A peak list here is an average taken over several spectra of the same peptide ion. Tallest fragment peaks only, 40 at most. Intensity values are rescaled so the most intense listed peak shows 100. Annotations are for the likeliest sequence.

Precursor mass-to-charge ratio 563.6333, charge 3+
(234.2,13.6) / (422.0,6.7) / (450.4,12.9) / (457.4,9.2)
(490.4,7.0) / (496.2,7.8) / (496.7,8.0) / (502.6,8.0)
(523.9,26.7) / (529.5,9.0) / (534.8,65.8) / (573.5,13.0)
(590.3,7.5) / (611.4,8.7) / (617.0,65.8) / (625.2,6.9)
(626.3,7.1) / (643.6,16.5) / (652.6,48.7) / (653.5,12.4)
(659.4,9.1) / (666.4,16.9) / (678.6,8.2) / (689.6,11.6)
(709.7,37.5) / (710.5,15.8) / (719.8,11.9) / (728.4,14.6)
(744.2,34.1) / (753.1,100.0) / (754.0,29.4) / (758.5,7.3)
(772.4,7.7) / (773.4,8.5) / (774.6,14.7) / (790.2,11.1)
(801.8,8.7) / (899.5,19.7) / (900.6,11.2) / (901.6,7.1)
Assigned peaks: y2 (234.2); y6 (689.6); y8 (899.5); y8++ (450.4); y9++ (523.9); y10++ (573.5); y11++ (617.0); y12++ (652.6); y13++ (709.7); y14++ (753.1); y14+++ (502.6); y15++ (801.8); y15+++ (534.8); b5 (457.4); b14++ (728.4); y14-H2O++ (744.2); b7-NH3 (626.3); b7 or y12-H2O++ (643.6); y8 iso1 (900.6)
Sequences that fit:
1) SPSNASVFPIKPTESK 0.99
Molecular formula: C75H121N19O25; Calculated mass: 1687.8781 Da; Organism: Schizosaccharomyces pombe

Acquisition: The sample under study is from Schizosaccharomyces pombe. For these spectra the fragmentation method was CID. Expect fragment mass errors of up to 0.5 m/z.